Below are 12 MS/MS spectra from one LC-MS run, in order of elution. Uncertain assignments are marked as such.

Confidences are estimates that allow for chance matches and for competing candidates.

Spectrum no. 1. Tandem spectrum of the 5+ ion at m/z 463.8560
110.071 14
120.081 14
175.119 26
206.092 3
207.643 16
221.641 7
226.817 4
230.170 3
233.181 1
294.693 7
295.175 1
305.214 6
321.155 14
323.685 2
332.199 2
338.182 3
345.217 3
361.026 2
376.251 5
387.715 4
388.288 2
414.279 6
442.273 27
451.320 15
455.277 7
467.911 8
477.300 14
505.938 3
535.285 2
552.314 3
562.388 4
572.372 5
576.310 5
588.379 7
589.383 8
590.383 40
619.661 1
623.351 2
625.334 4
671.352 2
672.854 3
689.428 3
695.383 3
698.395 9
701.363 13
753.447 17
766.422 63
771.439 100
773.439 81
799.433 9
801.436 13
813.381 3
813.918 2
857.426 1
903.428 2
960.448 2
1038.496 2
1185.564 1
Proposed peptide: (tmtpro)-HFGQAIRDDGPQTHK(tmtpro) (high)
Modified residues: a TMTpro tag on the N-terminus and a TMTpro tag on K15 | Elemental formula: C89[13C]14H161N27[15N]4O29 | Explained intensity: 24% | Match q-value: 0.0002 | Observed mass: 2314.244 Da | Order taken from the database: A5-D9, P11-Q12
Ions assigned:
110.071 14 immonium H
120.081 14 immonium F
175.119 26 ?
206.092 3 ?
207.643 16 ?
221.641 7 b1^2
226.817 4 ?
230.170 3 ?
233.181 1 ?
294.693 7 y2^2
295.175 1 b2^2
305.214 6 cleaved tag
321.155 14 ?
323.685 2 b3^2
332.199 2 ?
338.182 3 ?
345.217 3 y3^2
361.026 2 ?
376.251 5 ?
387.715 4 b4^2
388.288 2 ?
414.279 6 a1
442.273 27 b1
451.320 15 y1
455.277 7 ?
467.911 8 b10^3
477.300 14 ?
505.938 3 ?
535.285 2 y7-NH3^2
552.314 3 ?
562.388 4 ?
572.372 5 ?
576.310 5 y13^3
588.379 7 y2
589.383 8 ?
590.383 40 ?
619.661 1 ?
623.351 2 ?
625.334 4 y14^3
671.352 2 ?
672.854 3 b9^2
689.428 3 y3
695.383 3 ?
698.395 9 ?
701.363 13 b10^2
753.447 17 ?
766.422 63 ?
771.439 100 ?
773.439 81 ?
799.433 9 ?
801.436 13 ?
813.381 3 ?
813.918 2 b12^2
857.426 1 ?
903.428 2 ?
960.448 2 ?
1038.496 2 ?
1185.564 1 ?

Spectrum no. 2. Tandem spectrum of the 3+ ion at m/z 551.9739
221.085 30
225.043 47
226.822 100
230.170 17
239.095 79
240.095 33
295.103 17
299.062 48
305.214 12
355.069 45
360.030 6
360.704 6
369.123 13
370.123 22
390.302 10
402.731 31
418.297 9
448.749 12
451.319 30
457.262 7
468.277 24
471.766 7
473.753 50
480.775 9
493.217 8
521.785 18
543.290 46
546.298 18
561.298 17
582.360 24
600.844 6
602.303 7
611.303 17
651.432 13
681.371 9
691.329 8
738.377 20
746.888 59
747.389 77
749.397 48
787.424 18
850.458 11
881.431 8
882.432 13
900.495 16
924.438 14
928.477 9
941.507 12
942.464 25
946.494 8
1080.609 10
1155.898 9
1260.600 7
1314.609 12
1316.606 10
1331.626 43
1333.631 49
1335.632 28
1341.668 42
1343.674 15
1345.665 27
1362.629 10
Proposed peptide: (tmtpro)-IDRDHMMK(tmtpro) (fairly high)
Modified residues: a TMTpro tag on the N-terminus and a TMTpro tag on K8 | Elemental formula: C58[13C]14H122N16[15N]4O19S2 | Explained intensity: 14% | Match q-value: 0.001 | Observed mass: 1652.900 Da | Order taken from the database: R3-D4
Ions assigned:
221.085 30 ?
225.043 47 ?
226.822 100 ?
230.170 17 ?
239.095 79 ?
240.095 33 ?
295.103 17 ?
299.062 48 ?
305.214 12 cleaved tag
355.069 45 ?
360.030 6 ?
360.704 6 ?
369.123 13 ?
370.123 22 ?
390.302 10 a1
402.731 31 b4^2
418.297 9 b1
448.749 12 ?
451.319 30 y1
457.262 7 ?
468.277 24 ?
471.766 7 ?
473.753 50 ?
480.775 9 ?
493.217 8 ?
521.785 18 ?
543.290 46 ?
546.298 18 parent-NH3^3
561.298 17 y6^2
582.360 24 y2
600.844 6 ?
602.303 7 b7^2
611.303 17 ?
651.432 13 ?
681.371 9 ?
691.329 8 ?
738.377 20 ?
746.888 59 ?
747.389 77 ?
749.397 48 ?
787.424 18 b4-NH3
850.458 11 y4
881.431 8 ?
882.432 13 ?
900.495 16 ?
924.438 14 ?
928.477 9 ?
941.507 12 b5
942.464 25 ?
946.494 8 ?
1080.609 10 ?
1155.898 9 ?
1260.600 7 ?
1314.609 12 ?
1316.606 10 ?
1331.626 43 ?
1333.631 49 ?
1335.632 28 ?
1341.668 42 ?
1343.674 15 ?
1345.665 27 ?
1362.629 10 ?

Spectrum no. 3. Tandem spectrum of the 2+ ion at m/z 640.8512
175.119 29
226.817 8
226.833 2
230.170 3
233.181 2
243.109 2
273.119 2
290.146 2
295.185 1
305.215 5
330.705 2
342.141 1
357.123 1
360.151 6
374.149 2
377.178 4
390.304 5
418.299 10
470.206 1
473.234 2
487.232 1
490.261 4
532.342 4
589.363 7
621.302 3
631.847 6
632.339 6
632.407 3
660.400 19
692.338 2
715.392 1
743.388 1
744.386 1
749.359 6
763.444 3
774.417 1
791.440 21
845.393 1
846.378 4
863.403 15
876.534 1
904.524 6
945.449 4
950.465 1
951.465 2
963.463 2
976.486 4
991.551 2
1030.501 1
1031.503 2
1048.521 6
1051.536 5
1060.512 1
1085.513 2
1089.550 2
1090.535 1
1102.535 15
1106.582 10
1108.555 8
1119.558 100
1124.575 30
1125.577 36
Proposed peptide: (tmtpro)-LNGAMISDR (high)
Modified residues: a TMTpro tag on the N-terminus | Elemental formula: C47[13C]7H94N14[15N]2O17S | Explained intensity: 45% | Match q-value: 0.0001 | Observed mass: 1279.688 Da | Order taken from the database: none
Ions assigned:
175.119 29 y1
226.817 8 ?
226.833 2 ?
230.170 3 ?
233.181 2 ?
243.109 2 internal NGA
273.119 2 y2-NH3
290.146 2 y2
295.185 1 ?
305.215 5 cleaved tag
330.705 2 ?
342.141 1 ?
357.123 1 ?
360.151 6 y3-NH3
374.149 2 internal NGAM
377.178 4 y3
390.304 5 a1
418.299 10 b1
470.206 1 ?
473.234 2 y4-NH3
487.232 1 ?
490.261 4 y4
532.342 4 b2
589.363 7 b3
621.302 3 y5
631.847 6 parent-H2O^2
632.339 6 parent-NH3^2
632.407 3 a4
660.400 19 b4
692.338 2 y6
715.392 1 ?
743.388 1 ?
744.386 1 ?
749.359 6 y7
763.444 3 a5
774.417 1 b5-NH3
791.440 21 b5
845.393 1 y8-H2O
846.378 4 y8-NH3
863.403 15 y8
876.534 1 a6
904.524 6 b6
945.449 4 ?
950.465 1 ?
951.465 2 ?
963.463 2 ?
976.486 4 ?
991.551 2 b7
1030.501 1 ?
1031.503 2 ?
1048.521 6 ?
1051.536 5 ?
1060.512 1 ?
1085.513 2 ?
1089.550 2 b8-NH3
1090.535 1 ?
1102.535 15 ?
1106.582 10 b8
1108.555 8 ?
1119.558 100 ?
1124.575 30 ?
1125.577 36 ?

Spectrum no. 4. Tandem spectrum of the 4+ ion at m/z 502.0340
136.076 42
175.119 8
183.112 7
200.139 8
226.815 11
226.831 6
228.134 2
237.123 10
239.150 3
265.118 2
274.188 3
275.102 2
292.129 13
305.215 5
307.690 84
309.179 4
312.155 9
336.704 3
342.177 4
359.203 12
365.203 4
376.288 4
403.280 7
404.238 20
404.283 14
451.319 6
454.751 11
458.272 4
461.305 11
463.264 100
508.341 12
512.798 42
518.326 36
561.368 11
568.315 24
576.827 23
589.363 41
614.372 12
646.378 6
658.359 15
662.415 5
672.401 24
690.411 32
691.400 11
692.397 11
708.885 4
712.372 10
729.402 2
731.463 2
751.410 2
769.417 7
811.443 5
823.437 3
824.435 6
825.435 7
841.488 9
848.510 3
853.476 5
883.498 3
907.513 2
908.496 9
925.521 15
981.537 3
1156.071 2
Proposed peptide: (tmtpro)-VGGATYQVPVDVRPSR (high)
Modified residues: a TMTpro tag on the N-terminus | Elemental formula: C82[13C]7H146N24[15N]2O26 | Explained intensity: 81% | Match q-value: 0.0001 | Observed mass: 2004.107 Da | Order taken from the database: P9-V10, V12-R13, P14-S15
Ions assigned:
136.076 42 immonium Y
175.119 8 y1
183.112 7 ?
200.139 8 internal QV-CO
226.815 11 ?
226.831 6 ?
228.134 2 internal QV
237.123 10 internal TY-CO
239.150 3 ?
265.118 2 internal TY
274.188 3 ?
275.102 2 ?
292.129 13 internal YQ
305.215 5 cleaved tag
307.690 84 y5^2
309.179 4 y8^3
312.155 9 internal PVD
336.704 3 ?
342.177 4 y3-NH3
359.203 12 y3
365.203 4 y6^2
376.288 4 a1
403.280 7 ?
404.238 20 ?
404.283 14 b1
451.319 6 ?
454.751 11 y8-NH3^2
458.272 4 ?
461.305 11 b2
463.264 100 y8^2
508.341 12 ?
512.798 42 y9^2
518.326 36 b3
561.368 11 a4
568.315 24 y10-NH3^2
576.827 23 y10^2
589.363 41 b4
614.372 12 y5
646.378 6 ?
658.359 15 y11^2
662.415 5 a5
672.401 24 b5-H2O
690.411 32 b5
691.400 11 ?
692.397 11 ?
708.885 4 y12^2
712.372 10 y6-NH3
729.402 2 y6
731.463 2 ?
751.410 2 ?
769.417 7 ?
811.443 5 y7-NH3
823.437 3 ?
824.435 6 ?
825.435 7 ?
841.488 9 ?
848.510 3 ?
853.476 5 b6
883.498 3 ?
907.513 2 y8-H2O
908.496 9 y8-NH3
925.521 15 y8
981.537 3 b7
1156.071 2 ?

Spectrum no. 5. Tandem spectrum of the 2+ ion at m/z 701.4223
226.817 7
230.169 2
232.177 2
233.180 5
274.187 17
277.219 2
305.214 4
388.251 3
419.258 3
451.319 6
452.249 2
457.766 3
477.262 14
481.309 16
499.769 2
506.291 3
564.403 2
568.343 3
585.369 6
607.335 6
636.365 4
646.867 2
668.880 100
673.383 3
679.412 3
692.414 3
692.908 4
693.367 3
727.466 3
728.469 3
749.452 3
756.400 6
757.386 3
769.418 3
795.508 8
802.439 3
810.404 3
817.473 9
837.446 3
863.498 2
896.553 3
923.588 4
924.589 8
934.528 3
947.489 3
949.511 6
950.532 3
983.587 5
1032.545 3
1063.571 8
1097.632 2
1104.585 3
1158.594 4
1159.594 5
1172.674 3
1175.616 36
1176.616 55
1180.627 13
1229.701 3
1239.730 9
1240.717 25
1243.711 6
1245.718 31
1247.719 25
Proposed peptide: (tmtpro)-NSTPIPVITR (fairly high)
Modified residues: a TMTpro tag on the N-terminus | Elemental formula: C56[13C]7H109N15[15N]2O18 | Explained intensity: 10% | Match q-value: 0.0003 | Observed mass: 1400.830 Da | Order taken from the database: P4-I5, P6-R10
Ions assigned:
226.817 7 ?
230.169 2 ?
232.177 2 ?
233.180 5 ?
274.187 17 ?
277.219 2 ?
305.214 4 cleaved tag
388.251 3 ?
419.258 3 b1
451.319 6 ?
452.249 2 ?
457.766 3 ?
477.262 14 ?
481.309 16 ?
499.769 2 ?
506.291 3 b2
564.403 2 ?
568.343 3 y5-NH3
585.369 6 y5
607.335 6 b3
636.365 4 ?
646.867 2 ?
668.880 100 ?
673.383 3 ?
679.412 3 ?
692.414 3 parent-H2O^2
692.908 4 parent-NH3^2
693.367 3 ?
727.466 3 ?
728.469 3 ?
749.452 3 ?
756.400 6 ?
757.386 3 ?
769.418 3 ?
795.508 8 y7
802.439 3 ?
810.404 3 ?
817.473 9 b5
837.446 3 ?
863.498 2 ?
896.553 3 y8
923.588 4 ?
924.589 8 ?
934.528 3 ?
947.489 3 ?
949.511 6 ?
950.532 3 ?
983.587 5 y9
1032.545 3 ?
1063.571 8 ?
1097.632 2 ?
1104.585 3 ?
1158.594 4 ?
1159.594 5 ?
1172.674 3 ?
1175.616 36 ?
1176.616 55 ?
1180.627 13 ?
1229.701 3 ?
1239.730 9 ?
1240.717 25 ?
1243.711 6 ?
1245.718 31 ?
1247.719 25 ?

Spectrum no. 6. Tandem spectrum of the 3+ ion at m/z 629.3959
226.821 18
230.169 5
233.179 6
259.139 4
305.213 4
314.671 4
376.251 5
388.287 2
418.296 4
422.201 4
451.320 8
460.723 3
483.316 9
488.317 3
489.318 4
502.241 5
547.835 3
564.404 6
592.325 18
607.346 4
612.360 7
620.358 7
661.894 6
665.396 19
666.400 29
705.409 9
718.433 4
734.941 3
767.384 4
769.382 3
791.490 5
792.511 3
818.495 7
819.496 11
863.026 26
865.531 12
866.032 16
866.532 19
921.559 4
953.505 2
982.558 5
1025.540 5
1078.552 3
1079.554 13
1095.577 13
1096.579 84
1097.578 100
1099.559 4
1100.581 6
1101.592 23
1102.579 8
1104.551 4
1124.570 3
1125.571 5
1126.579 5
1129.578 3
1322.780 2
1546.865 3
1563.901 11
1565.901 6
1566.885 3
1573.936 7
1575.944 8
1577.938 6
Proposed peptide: (tmtpro)-LK(tmtpro)DEEVIK(tmtpro) (low); alternatively (tmtpro)-LK(tmtpro)DEEVLK(tmtpro) (very low)
Mass alone cannot separate the I and L versions.
Observed mass: 1885.166 Da
Ions assigned (top candidate):
226.821 18 ?
230.169 5 ?
233.179 6 ?
259.139 4 ?
305.213 4 cleaved tag
314.671 4 ?
376.251 5 ?
388.287 2 ?
418.296 4 b1
422.201 4 ?
451.320 8 y1
460.723 3 ?
483.316 9 b3^2
488.317 3 ?
489.318 4 ?
502.241 5 ?
547.835 3 b4^2
564.404 6 y2
592.325 18 ?
607.346 4 ?
612.360 7 b5^2
620.358 7 ?
661.894 6 b6^2
665.396 19 ?
666.400 29 ?
705.409 9 ?
718.433 4 b7^2
734.941 3 y7^2
767.384 4 ?
769.382 3 ?
791.490 5 ?
792.511 3 y4
818.495 7 ?
819.496 11 ?
863.026 26 ?
865.531 12 ?
866.032 16 ?
866.532 19 ?
921.559 4 y5
953.505 2 ?
982.558 5 ?
1025.540 5 ?
1078.552 3 ?
1079.554 13 ?
1095.577 13 ?
1096.579 84 ?
1097.578 100 ?
1099.559 4 ?
1100.581 6 ?
1101.592 23 ?
1102.579 8 ?
1104.551 4 ?
1124.570 3 ?
1125.571 5 ?
1126.579 5 ?
1129.578 3 ?
1322.780 2 b6
1546.865 3 ?
1563.901 11 ?
1565.901 6 ?
1566.885 3 ?
1573.936 7 ?
1575.944 8 ?
1577.938 6 ?

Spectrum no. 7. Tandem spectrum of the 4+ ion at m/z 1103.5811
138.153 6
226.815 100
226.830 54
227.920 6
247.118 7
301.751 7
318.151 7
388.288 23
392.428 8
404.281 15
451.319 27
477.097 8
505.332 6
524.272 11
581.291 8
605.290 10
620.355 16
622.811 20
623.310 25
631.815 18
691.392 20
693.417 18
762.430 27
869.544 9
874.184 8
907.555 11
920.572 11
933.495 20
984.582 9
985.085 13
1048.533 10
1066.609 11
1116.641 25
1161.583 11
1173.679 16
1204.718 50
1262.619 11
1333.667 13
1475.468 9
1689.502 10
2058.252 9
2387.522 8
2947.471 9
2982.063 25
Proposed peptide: (tmtpro)-VTDAAGNNNTASTSTDNQITYETTK(tmtpro)PSLTINQK(tmtpro) (high)
Modified residues: a TMTpro tag on the N-terminus, a TMTpro tag on K25 and a TMTpro tag on K33 | Elemental formula: C168[13C]21H311N45[15N]6O68 | Explained intensity: 40% | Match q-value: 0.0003 | Observed mass: 4410.295 Da | Order taken from the database: G6-N7, S12-I19, T20-Y21, E22-T23, T24-K25, P26-L28, T29-I30, N31-Q32
Ions assigned:
138.153 6 ?
226.815 100 ?
226.830 54 ?
227.920 6 ?
247.118 7 ?
301.751 7 ?
318.151 7 ?
388.288 23 ?
392.428 8 ?
404.281 15 b1
451.319 27 y1
477.097 8 ?
505.332 6 b2
524.272 11 ?
581.291 8 ?
605.290 10 ?
620.355 16 b3
622.811 20 ?
623.310 25 ?
631.815 18 ?
691.392 20 b4
693.417 18 y3
762.430 27 b5
869.544 9 y10^2
874.184 8 ?
907.555 11 y5
920.572 11 ?
933.495 20 b7
984.582 9 y12^2
985.085 13 y12^2+i
1048.533 10 ?
1066.609 11 ?
1116.641 25 y14^2
1161.583 11 b9
1173.679 16 ?
1204.718 50 y8
1262.619 11 b10
1333.667 13 b11
1475.468 9 ?
1689.502 10 ?
2058.252 9 ?
2387.522 8 ?
2947.471 9 ?
2982.063 25 ?

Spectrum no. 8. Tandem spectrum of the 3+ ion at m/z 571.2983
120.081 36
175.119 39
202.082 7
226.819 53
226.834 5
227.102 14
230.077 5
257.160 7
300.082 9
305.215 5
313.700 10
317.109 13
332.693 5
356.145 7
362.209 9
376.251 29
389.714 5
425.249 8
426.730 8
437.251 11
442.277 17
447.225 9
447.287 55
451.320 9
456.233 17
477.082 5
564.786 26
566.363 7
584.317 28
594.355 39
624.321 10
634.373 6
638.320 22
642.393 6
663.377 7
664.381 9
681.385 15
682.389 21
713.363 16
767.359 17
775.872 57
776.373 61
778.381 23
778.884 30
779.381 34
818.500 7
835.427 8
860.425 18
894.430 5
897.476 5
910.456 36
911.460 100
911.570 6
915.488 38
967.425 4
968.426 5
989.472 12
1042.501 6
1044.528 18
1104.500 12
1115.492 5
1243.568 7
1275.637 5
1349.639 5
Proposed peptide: (tmtpro)-FRDEFEFYVR (high)
Modified residues: a TMTpro tag on the N-terminus | Elemental formula: C75[13C]7H115N17[15N]2O21 | Explained intensity: 24% | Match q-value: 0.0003 | Observed mass: 1710.873 Da | Order taken from the database: F1-R2, Y8-V9
Ions assigned:
120.081 36 immonium F
175.119 39 y1
202.082 7 ?
226.819 53 ?
226.834 5 ?
227.102 14 ?
230.077 5 ?
257.160 7 y2-NH3
300.082 9 ?
305.215 5 cleaved tag
313.700 10 ?
317.109 13 ?
332.693 5 ?
356.145 7 ?
362.209 9 b3^2
376.251 29 ?
389.714 5 ?
425.249 8 ?
426.730 8 b4^2
437.251 11 y3
442.277 17 ?
447.225 9 ?
447.287 55 ?
451.320 9 ?
456.233 17 ?
477.082 5 ?
564.786 26 b6^2
566.363 7 ?
584.317 28 y4
594.355 39 ?
624.321 10 ?
634.373 6 ?
638.320 22 b7^2
642.393 6 ?
663.377 7 ?
664.381 9 ?
681.385 15 ?
682.389 21 ?
713.363 16 y5
767.359 17 ?
775.872 57 ?
776.373 61 ?
778.381 23 ?
778.884 30 ?
779.381 34 ?
818.500 7 ?
835.427 8 b4-NH3
860.425 18 y6
894.430 5 ?
897.476 5 ?
910.456 36 ?
911.460 100 ?
911.570 6 ?
915.488 38 ?
967.425 4 ?
968.426 5 ?
989.472 12 y7
1042.501 6 ?
1044.528 18 ?
1104.500 12 y8
1115.492 5 ?
1243.568 7 y9-NH3
1275.637 5 b7
1349.639 5 ?

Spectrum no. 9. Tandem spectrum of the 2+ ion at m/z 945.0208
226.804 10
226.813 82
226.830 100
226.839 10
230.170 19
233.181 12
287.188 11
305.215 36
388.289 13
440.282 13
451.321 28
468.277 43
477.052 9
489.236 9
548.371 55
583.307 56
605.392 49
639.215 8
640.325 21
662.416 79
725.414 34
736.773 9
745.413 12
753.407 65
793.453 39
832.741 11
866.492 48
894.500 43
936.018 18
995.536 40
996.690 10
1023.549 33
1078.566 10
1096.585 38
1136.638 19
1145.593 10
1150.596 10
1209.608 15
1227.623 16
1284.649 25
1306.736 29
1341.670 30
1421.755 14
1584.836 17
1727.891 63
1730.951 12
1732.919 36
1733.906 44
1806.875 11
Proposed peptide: (tmtpro)-YDGLIETMGGPK(tmtpro) (high)
Modified residues: a TMTpro tag on the N-terminus and a TMTpro tag on K12 | Elemental formula: C72[13C]14H139N15[15N]4O25S | Explained intensity: 63% | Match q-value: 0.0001 | Observed mass: 1888.027 Da | Order taken from the database: none
Ions assigned:
226.804 10 ?
226.813 82 ?
226.830 100 ?
226.839 10 ?
230.170 19 ?
233.181 12 ?
287.188 11 ?
305.215 36 cleaved tag
388.289 13 ?
440.282 13 a1
451.321 28 y1
468.277 43 b1
477.052 9 ?
489.236 9 ?
548.371 55 y2
583.307 56 b2
605.392 49 y3
639.215 8 ?
640.325 21 b3
662.416 79 y4
725.414 34 a4
736.773 9 ?
745.413 12 ?
753.407 65 b4
793.453 39 y5
832.741 11 ?
866.492 48 b5
894.500 43 y6
936.018 18 parent-H2O^2
995.536 40 b6
996.690 10 ?
1023.549 33 y7
1078.566 10 b7-H2O
1096.585 38 b7
1136.638 19 y8
1145.593 10 ?
1150.596 10 ?
1209.608 15 b8-H2O
1227.623 16 b8
1284.649 25 b9
1306.736 29 y10
1341.670 30 b10
1421.755 14 y11
1584.836 17 ?
1727.891 63 ?
1730.951 12 ?
1732.919 36 ?
1733.906 44 ?
1806.875 11 ?

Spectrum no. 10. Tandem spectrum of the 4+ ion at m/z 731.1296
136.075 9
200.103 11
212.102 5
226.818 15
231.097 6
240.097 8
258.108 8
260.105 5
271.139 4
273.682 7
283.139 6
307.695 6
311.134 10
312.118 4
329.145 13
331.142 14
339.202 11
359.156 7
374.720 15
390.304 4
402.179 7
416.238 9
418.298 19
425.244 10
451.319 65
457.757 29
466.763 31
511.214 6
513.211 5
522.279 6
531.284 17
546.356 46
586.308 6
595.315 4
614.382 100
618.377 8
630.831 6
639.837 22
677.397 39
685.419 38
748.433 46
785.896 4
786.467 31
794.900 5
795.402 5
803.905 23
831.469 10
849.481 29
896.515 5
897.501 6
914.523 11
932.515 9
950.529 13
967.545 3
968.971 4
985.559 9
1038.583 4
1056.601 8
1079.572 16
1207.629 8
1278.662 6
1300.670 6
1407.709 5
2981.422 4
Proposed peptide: (tmtpro)-IQMATTEQAEQAMQAAQTAYK(tmtpro) (high)
Modified residues: a TMTpro tag on the N-terminus and a TMTpro tag on K21 | Elemental formula: C112[13C]14H207N29[15N]4O41S2 | Explained intensity: 70% | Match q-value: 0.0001 | Observed mass: 2920.489 Da | Order taken from the database: Q11-Q14
Ions assigned:
136.075 9 immonium Y
200.103 11 internal QA
212.102 5 ?
226.818 15 ?
231.097 6 internal TE
240.097 8 internal EQ-H2O
258.108 8 internal EQ
260.105 5 internal QM
271.139 4 internal QAA
273.682 7 ?
283.139 6 ?
307.695 6 y2^2
311.134 10 internal EQA-H2O
312.118 4 ?
329.145 13 internal EQA
331.142 14 internal QMA
339.202 11 ?
359.156 7 internal TEQ
374.720 15 ?
390.304 4 a1
402.179 7 internal AMQA
416.238 9 ?
418.298 19 b1
425.244 10 ?
451.319 65 y1
457.757 29 ?
466.763 31 ?
511.214 6 ?
513.211 5 ?
522.279 6 ?
531.284 17 ?
546.356 46 b2
586.308 6 ?
595.315 4 ?
614.382 100 y2
618.377 8 ?
630.831 6 ?
639.837 22 ?
677.397 39 b3
685.419 38 y3
748.433 46 b4
785.896 4 ?
786.467 31 y4
794.900 5 ?
795.402 5 ?
803.905 23 ?
831.469 10 b5-H2O
849.481 29 b5
896.515 5 y5-H2O
897.501 6 y5-NH3
914.523 11 y5
932.515 9 b6-H2O
950.529 13 b6
967.545 3 y6-H2O
968.971 4 ?
985.559 9 y6
1038.583 4 y7-H2O
1056.601 8 y7
1079.572 16 b7
1207.629 8 b8
1278.662 6 b9
1300.670 6 ?
1407.709 5 b10
2981.422 4 ?

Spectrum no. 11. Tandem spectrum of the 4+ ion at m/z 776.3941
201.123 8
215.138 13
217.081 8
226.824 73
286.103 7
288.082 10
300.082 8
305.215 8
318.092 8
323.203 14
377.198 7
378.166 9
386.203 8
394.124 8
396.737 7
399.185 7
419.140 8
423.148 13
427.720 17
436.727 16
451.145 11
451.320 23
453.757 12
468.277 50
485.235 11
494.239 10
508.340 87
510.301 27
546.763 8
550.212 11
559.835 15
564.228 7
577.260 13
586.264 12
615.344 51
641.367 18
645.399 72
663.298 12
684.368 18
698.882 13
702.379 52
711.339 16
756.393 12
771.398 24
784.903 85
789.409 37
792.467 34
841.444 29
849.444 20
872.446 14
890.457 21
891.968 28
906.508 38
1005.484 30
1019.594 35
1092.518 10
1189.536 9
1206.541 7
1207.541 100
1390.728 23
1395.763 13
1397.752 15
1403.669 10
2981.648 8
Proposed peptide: (tmtpro)-YFSSTDSDITLGDDYVLNFHGK(tmtpro) (high)
Modified residues: a TMTpro tag on the N-terminus and a TMTpro tag on K22 | Elemental formula: C128[13C]14H210N28[15N]4O45 | Explained intensity: 76% | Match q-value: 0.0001 | Observed mass: 3101.547 Da | Order taken from the database: none
Ions assigned:
201.123 8 ?
215.138 13 internal IT
217.081 8 internal TD
226.824 73 ?
286.103 7 ?
288.082 10 internal GDD
300.082 8 internal DSD-H2O
305.215 8 cleaved tag
318.092 8 internal DSD
323.203 14 y3^2
377.198 7 ?
378.166 9 internal DYV
386.203 8 ?
394.124 8 internal DDY
396.737 7 y4^2
399.185 7 ?
419.140 8 internal TDSD
423.148 13 ?
427.720 17 ?
436.727 16 ?
451.145 11 internal GDDY
451.320 23 y1
453.757 12 y5^2
468.277 50 b1
485.235 11 ?
494.239 10 ?
508.340 87 y2
510.301 27 y6^2
546.763 8 ?
550.212 11 ?
559.835 15 y7^2
564.228 7 ?
577.260 13 ?
586.264 12 ?
615.344 51 b2
641.367 18 y8^2
645.399 72 y3
663.298 12 ?
684.368 18 b3-H2O
698.882 13 y9^2
702.379 52 b3
711.339 16 ?
756.393 12 y10^2
771.398 24 b4-H2O
784.903 85 y11^2
789.409 37 b4
792.467 34 y4
841.444 29 y12^2
849.444 20 ?
872.446 14 b5-H2O
890.457 21 b5
891.968 28 y13^2
906.508 38 y5
1005.484 30 b6
1019.594 35 y6
1092.518 10 b7
1189.536 9 b8-H2O
1206.541 7 ?
1207.541 100 b8
1390.728 23 ?
1395.763 13 ?
1397.752 15 ?
1403.669 10 b10-H2O
2981.648 8 ?

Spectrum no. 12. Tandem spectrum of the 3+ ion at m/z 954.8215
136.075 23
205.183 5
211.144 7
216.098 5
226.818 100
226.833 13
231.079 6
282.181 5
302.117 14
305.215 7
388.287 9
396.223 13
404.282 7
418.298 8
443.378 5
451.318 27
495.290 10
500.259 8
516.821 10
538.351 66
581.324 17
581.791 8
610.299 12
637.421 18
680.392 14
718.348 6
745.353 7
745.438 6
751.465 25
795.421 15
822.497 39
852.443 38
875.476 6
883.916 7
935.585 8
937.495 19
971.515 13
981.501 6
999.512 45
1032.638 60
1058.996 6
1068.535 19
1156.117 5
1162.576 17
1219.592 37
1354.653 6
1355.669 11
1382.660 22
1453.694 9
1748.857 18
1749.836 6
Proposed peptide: (tmtpro)-FEVDGFYGYAM(ox)TEPIANVSK(tmtpro) (high)
Modified residues: a TMTpro tag on the N-terminus, oxidation on M11 and a TMTpro tag on K20 | Elemental formula: C119[13C]14H198N24[15N]4O39S | Explained intensity: 63% | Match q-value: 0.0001 | Observed mass: 2861.443 Da | Order taken from the database: F1-E2, M11-E13
Ions assigned:
136.075 23 immonium Y
205.183 5 ?
211.144 7 internal PI
216.098 5 ?
226.818 100 ?
226.833 13 ?
231.079 6 ?
282.181 5 internal PIA
302.117 14 ?
305.215 7 cleaved tag
388.287 9 ?
396.223 13 internal PIAN
404.282 7 ?
418.298 8 ?
443.378 5 ?
451.318 27 y1
495.290 10 internal PIANV
500.259 8 ?
516.821 10 y7^2
538.351 66 y2
581.324 17 b2
581.791 8 ?
610.299 12 ?
637.421 18 y3
680.392 14 b3
718.348 6 ?
745.353 7 ?
745.438 6 ?
751.465 25 y4
795.421 15 b4
822.497 39 y5
852.443 38 b5
875.476 6 ?
883.916 7 ?
935.585 8 y6
937.495 19 ?
971.515 13 a6
981.501 6 b6-H2O
999.512 45 b6
1032.638 60 y7
1058.996 6 ?
1068.535 19 ?
1156.117 5 ?
1162.576 17 b7
1219.592 37 b8
1354.653 6 ?
1355.669 11 ?
1382.660 22 b9
1453.694 9 b10
1748.857 18 ?
1749.836 6 ?

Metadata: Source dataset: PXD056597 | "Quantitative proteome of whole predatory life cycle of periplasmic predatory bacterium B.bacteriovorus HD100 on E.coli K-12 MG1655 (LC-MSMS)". The sample originates from Bdellovibrio bacteriovorus HD100. Sample details: strain: HD100 and K-12 MG1655; material: cell pellet; genotype: wild type; medium: Ca/HEPES buffer. Digestion: trypsin. Analysis was carried out on Orbitrap Fusion Lumos.